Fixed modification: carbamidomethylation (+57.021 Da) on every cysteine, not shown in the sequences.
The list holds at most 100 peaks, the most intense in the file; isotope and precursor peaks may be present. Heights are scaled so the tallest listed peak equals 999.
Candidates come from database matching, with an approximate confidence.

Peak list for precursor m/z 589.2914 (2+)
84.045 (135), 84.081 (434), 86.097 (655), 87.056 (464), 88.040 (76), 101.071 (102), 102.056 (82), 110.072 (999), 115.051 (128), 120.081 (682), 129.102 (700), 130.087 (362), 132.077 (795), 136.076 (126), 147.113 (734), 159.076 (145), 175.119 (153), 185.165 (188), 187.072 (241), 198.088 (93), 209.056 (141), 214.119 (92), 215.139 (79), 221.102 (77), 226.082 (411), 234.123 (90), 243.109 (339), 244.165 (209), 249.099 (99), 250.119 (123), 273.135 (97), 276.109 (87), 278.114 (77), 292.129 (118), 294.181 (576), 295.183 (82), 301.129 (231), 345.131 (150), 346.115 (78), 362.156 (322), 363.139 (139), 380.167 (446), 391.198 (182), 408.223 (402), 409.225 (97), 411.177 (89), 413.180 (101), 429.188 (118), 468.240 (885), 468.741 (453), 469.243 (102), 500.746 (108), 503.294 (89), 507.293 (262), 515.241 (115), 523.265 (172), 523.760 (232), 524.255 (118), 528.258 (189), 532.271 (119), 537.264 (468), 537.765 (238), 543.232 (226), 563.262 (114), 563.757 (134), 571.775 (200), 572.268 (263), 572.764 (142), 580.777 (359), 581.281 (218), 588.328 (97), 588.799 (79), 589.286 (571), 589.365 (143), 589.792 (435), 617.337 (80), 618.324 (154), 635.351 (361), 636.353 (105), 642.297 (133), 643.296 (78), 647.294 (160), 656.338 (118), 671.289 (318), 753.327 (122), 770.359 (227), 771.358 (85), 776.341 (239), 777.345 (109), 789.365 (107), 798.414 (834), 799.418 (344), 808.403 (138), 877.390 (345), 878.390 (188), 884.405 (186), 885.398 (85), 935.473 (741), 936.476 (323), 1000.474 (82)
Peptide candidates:
- NQHYQVNFK	99%
Mass error: +0.5 ppm
Backbone bonds with an ion: 8 of 8
Protein match: Bifunctional glutamate/proline--tRNA ligase (EPRS1, P07814)
Measured neutral mass: 1176.568 Da
Order taken from the database: none
What each peak is: 84.05: immonium Q-NH3, 84.08: immonium K-NH3, 87.06: a1, 101.07: immonium Q, 110.07: immonium H, 120.08: immonium F, 129.10: y1-H2O, 130.09: y1-NH3, 136.08: immonium Y, 147.11: y1, 214.12: internal VN, 226.08: b2-NH3, 243.11: b2, 273.14: internal HY-CO, 292.13: internal YQ, 294.18: y2, 295.18: y2 iso1, 301.13: internal HY, 362.16: b3-H2O, 363.14: b3-NH3, 380.17: b3, 391.20: y3-NH3, 408.22: y3, 409.23: y3 iso1, 429.19: internal QHY, 468.24: y7(2+), 468.74: y7(2+) iso1, 469.24: y7(2+) iso2, 507.29: y4, 523.76: y8-NH3(2+), 528.26: internal HYQV, 532.27: y8(2+), 543.23: b4, 580.78: precursor-NH3(2+), 581.28: precursor-NH3(2+) iso1, 618.32: y5-NH3, 635.35: y5, 636.35: y5 iso1, 643.30: a5, 671.29: b5, 753.33: b6-NH3, 770.36: b6, 771.36: b6 iso1, 798.41: y6, 799.42: y6 iso1, 884.41: b7, 935.47: y7, 936.48: y7 iso1

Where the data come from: The sample originates from Homo sapiens. Sample conditions: run type: fraction series; strain: Hep3B; material: cells; health: hepatocellular carcinoma; method: Q Exactive, data-dependent LC-MS/MS; fraction: fraction 1. Ion dissociation was performed by HCD.